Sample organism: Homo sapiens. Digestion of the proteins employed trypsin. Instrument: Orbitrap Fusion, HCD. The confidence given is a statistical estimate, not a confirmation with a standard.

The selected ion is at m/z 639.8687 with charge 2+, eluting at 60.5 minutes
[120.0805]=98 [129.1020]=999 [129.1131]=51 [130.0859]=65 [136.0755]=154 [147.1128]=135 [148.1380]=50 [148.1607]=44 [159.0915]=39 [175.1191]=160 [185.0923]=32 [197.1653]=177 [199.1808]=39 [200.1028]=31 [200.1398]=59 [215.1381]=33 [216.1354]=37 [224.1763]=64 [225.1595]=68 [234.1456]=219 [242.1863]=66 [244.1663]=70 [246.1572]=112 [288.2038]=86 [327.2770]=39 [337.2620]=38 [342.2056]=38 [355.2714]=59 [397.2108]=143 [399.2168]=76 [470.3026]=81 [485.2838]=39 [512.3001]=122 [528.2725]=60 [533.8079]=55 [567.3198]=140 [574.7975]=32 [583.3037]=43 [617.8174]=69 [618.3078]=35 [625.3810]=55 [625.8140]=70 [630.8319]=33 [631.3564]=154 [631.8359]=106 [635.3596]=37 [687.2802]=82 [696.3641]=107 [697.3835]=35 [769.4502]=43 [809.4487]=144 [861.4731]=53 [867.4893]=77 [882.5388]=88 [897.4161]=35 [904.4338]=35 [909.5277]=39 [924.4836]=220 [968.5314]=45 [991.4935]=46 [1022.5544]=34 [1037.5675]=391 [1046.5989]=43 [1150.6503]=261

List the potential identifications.
KLLDIEGLYSK
Certainty: near certain

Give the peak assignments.
129.1020 = y1-H2O, 130.0859 = y1-NH3, 136.0755 = immonium Y, 147.1128 = y1, 216.1354 = y2-H2O, 224.1763 = b2-H2O, 225.1595 = b2-NH3, 234.1456 = y2, 242.1863 = b2, 327.2770 = a3, 337.2620 = b3-H2O, 342.2056 = int LLD, 355.2714 = b3, 397.2108 = y3, 470.3026 = b4, 567.3198 = y5, 631.3564 = precursor-NH3++, 696.3641 = y6, 769.4502 = b7, 809.4487 = y7, 882.5388 = b8, 924.4836 = y8, 1037.5675 = y9, 1150.6503 = y10

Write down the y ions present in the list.
y1, y2, y3, y5, y6, y7, y8, y9 and y10.

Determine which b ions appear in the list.
b2, b3, b4, b7 and b8.

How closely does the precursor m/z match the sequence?
Theoretical m/z = 639.8688, thus error = -0.2 ppm.